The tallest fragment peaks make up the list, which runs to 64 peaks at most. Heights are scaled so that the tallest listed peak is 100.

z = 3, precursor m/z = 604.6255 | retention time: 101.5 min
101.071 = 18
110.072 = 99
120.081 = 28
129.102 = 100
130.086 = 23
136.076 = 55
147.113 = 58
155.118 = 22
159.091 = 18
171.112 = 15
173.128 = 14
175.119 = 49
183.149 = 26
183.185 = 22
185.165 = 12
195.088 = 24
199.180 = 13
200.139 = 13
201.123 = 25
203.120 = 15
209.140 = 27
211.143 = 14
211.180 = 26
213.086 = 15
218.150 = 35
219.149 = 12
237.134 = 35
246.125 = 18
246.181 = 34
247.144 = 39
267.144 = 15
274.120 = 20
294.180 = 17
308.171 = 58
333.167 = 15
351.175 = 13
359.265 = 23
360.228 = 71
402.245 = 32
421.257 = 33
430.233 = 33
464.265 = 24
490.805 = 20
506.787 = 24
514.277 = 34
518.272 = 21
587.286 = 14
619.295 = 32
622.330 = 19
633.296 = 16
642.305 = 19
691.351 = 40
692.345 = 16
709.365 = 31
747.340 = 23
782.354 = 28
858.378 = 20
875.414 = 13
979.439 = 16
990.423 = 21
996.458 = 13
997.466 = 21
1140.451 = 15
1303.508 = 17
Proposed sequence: HVNLSASLDQNN(+0.98)SHFK (high, 95%)
Modifications: deamidation on N12
Monoisotopic mass: 1810.8598 Da
Precursor error: -2.8 ppm
Matched intensity: 40%
Bond coverage: 12 of 15
Protein: Centrosome-associated protein ALMS1 (ALMS1, Q8TCU4)
Observed mass: 1810.855 Da
Fragment assignments:
m/z 101.071: imm. Q
m/z 110.072: imm. H
m/z 120.081: imm. F
m/z 129.102: y1-H2O
m/z 130.086: y1-NH3
m/z 147.113: y1
m/z 209.140: a2
m/z 237.134: b2
m/z 267.144: b5-H2O^2
m/z 294.180: y2
m/z 333.167: b3-H2O
m/z 351.175: b3
m/z 464.265: b4
m/z 518.272: y4
m/z 622.330: b6
m/z 633.296: y5
m/z 691.351: b7-H2O
m/z 692.345: b7-NH3
m/z 709.365: b7
m/z 747.340: y6
m/z 858.378: y7-NH3
m/z 875.414: y7
m/z 990.423: y8

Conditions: The material is from Homo sapiens. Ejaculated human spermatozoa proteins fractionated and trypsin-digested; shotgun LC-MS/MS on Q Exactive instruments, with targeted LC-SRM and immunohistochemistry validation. Conditions of this sample: material: ejaculated spermatozoa. Proteins were proteolysed with trypsin. Fragmentation was done with HCD.